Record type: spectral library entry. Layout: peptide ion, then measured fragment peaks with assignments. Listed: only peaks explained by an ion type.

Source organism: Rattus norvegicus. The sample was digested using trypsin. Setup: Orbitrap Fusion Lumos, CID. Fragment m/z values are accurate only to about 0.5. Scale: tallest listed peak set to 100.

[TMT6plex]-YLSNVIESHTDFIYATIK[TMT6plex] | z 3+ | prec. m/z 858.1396
590.4	37	y3
661.5	30	y4
745.0	74	b11^2
806.5	59	b5 or y5-H2O
818.6	96	b12^2 or y12-H2O^2
824.5	100	y5
825.5	30	y5 M+1
852.3	39	p-H2O^3
875.2	53	b13^2 or y13-H2O^2
937.5	52	y6
956.8	61	b14^2
1042.7	34	b16^2
Confidence: 0.99

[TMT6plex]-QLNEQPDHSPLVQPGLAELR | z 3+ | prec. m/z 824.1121
288.2	5	y2
585.4	6	b3
596.3	36	b8^2
597.0	14	y11^2
639.8	93	b9^2
700.0	13	y13-H2O^2
708.9	7	y13^2
714.4	32	b4
735.8	11	b11-H2O^2
744.9	18	b11^2
755.4	58	y7
785.4	9	b12-H2O^2
794.6	26	b12^2
806.1	27	y15-H2O^2
815.0	26	y15^2
818.1	22	p-H2O^3
842.4	33	b5
843.3	7	b5 M+1
849.4	13	b13-H2O^2
858.6	30	b13^2
883.4	24	y8
982.5	16	y9
983.4	5	y9 M+1
1054.6	32	b7
1055.5	4	b7 M+1
1083.2	9	b18-H2O^2
1092.2	21	b18^2
1095.7	9	y10
1148.7	4	b19^2
1191.6	9	b8
1192.7	100	y11
1193.7	18	y11 M+1
1278.6	5	b9
1279.6	22	y12
1280.7	6	y12 M+1
Confidence: 0.99